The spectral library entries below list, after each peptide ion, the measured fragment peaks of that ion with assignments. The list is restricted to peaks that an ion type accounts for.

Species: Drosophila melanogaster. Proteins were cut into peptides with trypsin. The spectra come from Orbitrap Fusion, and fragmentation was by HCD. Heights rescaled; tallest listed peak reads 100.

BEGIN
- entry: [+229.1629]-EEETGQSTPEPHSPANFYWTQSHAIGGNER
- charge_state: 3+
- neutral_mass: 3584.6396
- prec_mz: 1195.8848
mass      Abundance Annotation
159.091   5         imm(W)
175.119   18        y1
186.087   7         int. GQ
197.103   6         int. HS-CO
199.108   9         int. TP
207.124   44        int. PH-CO
225.098   14        int. HS
227.102   25        int. PE
230.170   34        tag ion
235.118   100       int. PH
283.139   14        int. PAN
287.134   6         y2-NH3
296.134   5         int. SHA
322.150   20        int. PHS
324.155   5         int. PEP
331.217   9         a1
359.212   29        b1
370.171   6         int. SPAN
430.208   7         int. PANF
460.259   11        a2
461.214   6         int. PEPH
475.224   6         y4
488.254   27        b2
532.246   45        y5
548.246   6         int. PEPHS
589.301   11        a3
593.271   7         int. PANFY
604.283   5         int. PHSPAN
617.297   46        b3
645.330   23        y6
690.348   8         a4
700.335   8         b4-H2O
716.367   29        y7
718.344   41        b4
757.356   5         b5-H2O
767.352   8         b12-H2O++
775.366   35        b5
776.359   24        b12++
810.870   5         b13-H2O++
819.874   10        b13++
836.399   7         y8-NH3
853.426   24        y8
875.431   21        a6
903.424   71        b6
940.457   26        y9
962.460   9         a7
972.445   25        b7-H2O
990.455   50        b7
1051.494  6         y10-NH3
1063.509  23        a8
1068.517  20        y10
1073.493  47        b8-H2O
1091.504  68        b8
1169.563  41        y11
1289.603  26        y23-H2O++
1299.587  8         b10-H2O
1317.598  67        b10
1355.643  34        y12
1518.704  22        y13
1519.708  23        y13 iso1
1551.709  5         b12
1665.772  8         y14
1666.777  11        y14 iso1
1779.818  6         y15
1930.887  5         y17-NH3
1947.902  25        y17
END
Match probability: 0.99

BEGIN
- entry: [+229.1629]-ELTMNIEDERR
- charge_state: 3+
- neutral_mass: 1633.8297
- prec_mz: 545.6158
mass      Abundance Annotation
158.092   4         y1-NH3
166.114   50        y2++
175.119   54        y1
215.139   5         int. LT
221.629   7         y3-H2O++
222.121   4         y3-NH3++
230.170   17        tag ion
230.635   73        y3++
246.090   6         int. MN
279.635   3         y4-NH3++
286.150   4         int. ER
288.148   19        y4++
313.209   3         y2-H2O
314.193   8         y2-NH3
331.218   18        y2
347.138   2         int. TMN
352.669   5         y5++
359.212   32        b1
401.177   3         int. DER
409.211   8         y6++
442.251   3         y3-H2O
443.236   16        y3-NH3
444.301   7         a2
457.719   3         y7-NH3++
460.262   14        y3
466.233   5         y7++
472.296   46        b2
530.220   6         int. EDER
531.753   5         y8++
539.613   6         p-H2O+++
539.943   12        p-NH3+++
555.333   23        b3-H2O
557.278   5         y4-H2O
558.262   22        y4-NH3
573.344   100       b3
575.289   10        y4
582.277   8         y9++
638.819   16        y10++
676.390   7         a4
686.321   11        y5-H2O
686.374   9         b4-H2O
687.304   31        y5-NH3
704.333   9         y5
704.384   49        b4
730.863   5         b10++
790.433   11        a5
799.405   3         y6-H2O
800.387   9         y6-NH3
817.418   4         y6
818.428   65        b5
903.517   3         a6
913.449   3         y7-H2O
914.432   11        y7-NH3
931.459   3         y7
931.512   7         b6
1045.473  5         y8-NH3
1060.554  4         b7
1146.521  4         y9-NH3
1175.581  13        b8
1304.624  4         b9
END
Match probability: 0.99

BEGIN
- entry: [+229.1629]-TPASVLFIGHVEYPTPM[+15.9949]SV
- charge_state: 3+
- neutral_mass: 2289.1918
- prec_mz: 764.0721
mass      Abundance Annotation
120.081   33        imm(F)
136.076   12        imm(Y)
187.108   13        y2-H2O
205.118   18        y2
230.170   72        tag ion
294.156   14        int. GHV
303.222   9         a1
308.171   5         int. IGH
314.116   7         int. PM[+15.9949]S-H2O
331.217   36        b1
332.127   18        int. PM[+15.9949]S
334.143   11        y3-H2O
348.166   7         int. HVE-H2O
352.153   13        y3
366.176   6         int. HVE
385.207   24        y4-CH4SO
423.198   16        int. GHVE
431.195   12        y4-H2O
449.206   64        y4
499.307   7         b3
529.240   6         int. HVEY
568.328   9         b4-H2O
586.339   30        b4
626.865   58        b10++
627.367   62        b10++ iso1
657.412   11        a5
667.396   11        b5-H2O
676.399   28        b11++
676.901   35        b11++ iso1
685.407   66        b5
740.921   74        b12++
741.422   100       b12++ iso1
798.491   87        b6
822.451   20        b13++
917.565   6         a7
945.560   69        b7
1058.644  36        b8
1115.665  79        b9
END
Match probability: 0.99